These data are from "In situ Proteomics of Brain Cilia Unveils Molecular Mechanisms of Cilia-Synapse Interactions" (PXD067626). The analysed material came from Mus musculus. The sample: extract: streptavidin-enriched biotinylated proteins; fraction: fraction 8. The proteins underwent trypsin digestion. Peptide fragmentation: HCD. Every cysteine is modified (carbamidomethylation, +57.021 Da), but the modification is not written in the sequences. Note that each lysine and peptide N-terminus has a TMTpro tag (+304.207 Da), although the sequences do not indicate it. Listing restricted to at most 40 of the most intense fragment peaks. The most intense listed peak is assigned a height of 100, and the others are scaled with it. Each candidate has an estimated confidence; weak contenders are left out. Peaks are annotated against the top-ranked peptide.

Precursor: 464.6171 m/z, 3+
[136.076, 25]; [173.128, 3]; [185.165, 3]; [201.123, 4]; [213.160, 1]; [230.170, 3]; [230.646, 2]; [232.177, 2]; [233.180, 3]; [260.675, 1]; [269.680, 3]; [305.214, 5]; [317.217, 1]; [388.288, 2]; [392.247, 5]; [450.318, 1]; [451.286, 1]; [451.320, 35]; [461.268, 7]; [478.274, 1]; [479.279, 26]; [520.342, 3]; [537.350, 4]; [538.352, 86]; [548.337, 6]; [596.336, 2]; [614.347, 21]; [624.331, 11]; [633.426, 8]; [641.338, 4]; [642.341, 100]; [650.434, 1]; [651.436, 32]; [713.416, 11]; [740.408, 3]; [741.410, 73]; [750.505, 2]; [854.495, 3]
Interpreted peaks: y1 at 451.320, y2 at 538.352, y2++ at 269.680, y3 at 651.436, y4 at 750.505, b1 at 392.247, b2 at 479.279, b3 at 642.341, b4 at 741.410, b5 at 854.495, y2-H2O at 520.342, y2-H2O++ at 260.675, y3-H2O at 633.426, y3-H2O++ at 317.217, b2-H2O at 461.268, b3-H2O at 624.331, a2 at 451.286, a3 at 614.347, a4 at 713.416, internal LS-CO at 173.128, internal VL-CO at 185.165, internal LS at 201.123, internal VL at 213.160, imm Y at 136.076, cleaved tag at 305.214
ID: SSYVLSK 99%
Modified residues: only the fixed ones; Explained intensity: 94%; Backbone bonds with an ion: 6 of 6; Source protein: Glycerol-3-phosphate dehydrogenase, mitochondrial (Gpd2, Q64521); Residues: 191-197; Organism: Mus musculus